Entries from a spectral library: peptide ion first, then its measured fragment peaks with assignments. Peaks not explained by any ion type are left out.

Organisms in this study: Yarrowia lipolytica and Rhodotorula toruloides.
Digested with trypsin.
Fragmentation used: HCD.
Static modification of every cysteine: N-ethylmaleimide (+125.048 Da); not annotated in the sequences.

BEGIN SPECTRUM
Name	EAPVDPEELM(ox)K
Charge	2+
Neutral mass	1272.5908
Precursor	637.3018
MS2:
(537.266 100) y9++; (762.374 59) y6; (312.156 43) int(PVD); (877.402 43) y7; (505.267 14) y9-CH4SO++; (698.375 14) y6-CH4SO; (976.475 13) y8; (1073.522 12) y9; (147.113 11) y1; (129.102 9) y1-H2O;
(173.092 8) a2; (813.400 7) y7-CH4SO; (280.129 6) b3-H2O; (183.077 5) b2-H2O; (294.148 4) y2; (536.279 4) y4; (201.087 4) b2; (616.265 4) int(PEELM(ox)); (130.086 3) y1-NH3
END SPECTRUM
Conf.: 0.99

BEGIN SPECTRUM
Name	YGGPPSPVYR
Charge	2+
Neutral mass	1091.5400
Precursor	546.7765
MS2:
(408.224 100) y7++; (718.387 88) y6; (136.075 50) Imm-Y; (929.482 35) y9; (534.303 19) y4; (872.459 17) y8; (175.118 14) y1; (815.436 12) y7; (621.333 11) y5; (278.113 10) b3;
(359.696 10) y6++; (436.734 9) y8++; (221.092 9) b2; (375.168 4) b4; (212.102 4) int(GGP)
END SPECTRUM
Conf.: 0.99

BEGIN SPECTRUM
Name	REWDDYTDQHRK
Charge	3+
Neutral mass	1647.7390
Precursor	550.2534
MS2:
(702.285 100) b5; (544.251 65) precursor-H2O+++; (474.238 44) y7++; (136.074 42) Imm-Y; (865.346 33) b6; (1081.425 30) b8; (683.356 28) y5; (784.405 25) y6; (587.259 23) b4; (276.155 22) y4-NH3++;
(568.334 18) y4; (440.271 14) y3; (751.824 12) b11++; (284.668 12) y4++; (392.706 11) y6++; (342.181 11) y5++; (303.213 8) y2; (147.112 6) y1; (767.380 6) y6-NH3; (465.233 6) y7-H2O++;
(1209.490 5) b9; (110.070 4) Imm-H; (220.640 4) y3++; (129.102 3) y1-H2O
END SPECTRUM
Conf.: 0.99